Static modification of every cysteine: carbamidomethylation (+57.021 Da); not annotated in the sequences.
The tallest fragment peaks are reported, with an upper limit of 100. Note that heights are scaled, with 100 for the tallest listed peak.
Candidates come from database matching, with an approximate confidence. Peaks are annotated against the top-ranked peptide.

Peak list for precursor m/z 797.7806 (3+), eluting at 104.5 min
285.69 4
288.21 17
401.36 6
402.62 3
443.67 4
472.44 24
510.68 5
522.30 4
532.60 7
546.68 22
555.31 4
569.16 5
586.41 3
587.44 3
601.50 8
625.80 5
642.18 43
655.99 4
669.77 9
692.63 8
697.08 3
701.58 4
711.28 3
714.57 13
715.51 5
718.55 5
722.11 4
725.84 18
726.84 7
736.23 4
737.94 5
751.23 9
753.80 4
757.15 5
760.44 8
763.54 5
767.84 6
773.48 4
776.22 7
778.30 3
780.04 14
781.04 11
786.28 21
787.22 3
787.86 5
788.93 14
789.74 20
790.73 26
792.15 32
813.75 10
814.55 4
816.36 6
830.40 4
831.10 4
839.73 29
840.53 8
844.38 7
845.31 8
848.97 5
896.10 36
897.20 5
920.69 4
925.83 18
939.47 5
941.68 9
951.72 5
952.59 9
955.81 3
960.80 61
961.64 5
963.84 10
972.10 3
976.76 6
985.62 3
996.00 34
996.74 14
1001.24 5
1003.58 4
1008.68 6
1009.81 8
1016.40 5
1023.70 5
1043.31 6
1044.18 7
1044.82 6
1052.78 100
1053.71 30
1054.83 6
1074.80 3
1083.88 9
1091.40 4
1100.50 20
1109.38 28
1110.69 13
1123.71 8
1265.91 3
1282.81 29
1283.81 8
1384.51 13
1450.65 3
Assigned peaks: 288.21 y2, 401.36 y3, 472.44 y4, 601.50 y5, 714.57 y6, 813.75 y7, 941.68 y8, 1282.81 y11, 642.18 y11++, 692.63 y12++, 920.69 y18++, 1008.68 b11, 555.31 b12++, 669.77 b14++, 725.84 b15++, 839.73 b17++, 896.10 b18++, 960.80 b19++, 996.00 b20++, 1052.78 b21++, 1109.38 b22++, 1100.50 b22-H2O++ or b22-NH3++, 792.15 precursor-H2O+++, 715.51 y6 isotope, 1283.81 y11 isotope
Possible identities:
1. HIGMIAGGTGITPMLQVIEAILR (very high, 99%)
Modifications: none | Elemental formula: C106H183N29O29S2 | Calculated mass: 2390.3178 Da | Bonds covered: 12 of 22 | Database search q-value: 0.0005

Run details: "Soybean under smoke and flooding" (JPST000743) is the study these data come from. Gel-free/label-free proteomics of soybean root including hypocotyl; protein extraction, tryptic digestion, nanoLC-MS/MS on an LTQ Orbitrap. Sample details: organism: Glycine max. The enzyme used for digestion was trypsin. The instrument used was LTQ Orbitrap. Expect fragment mass errors of up to 0.5 m/z.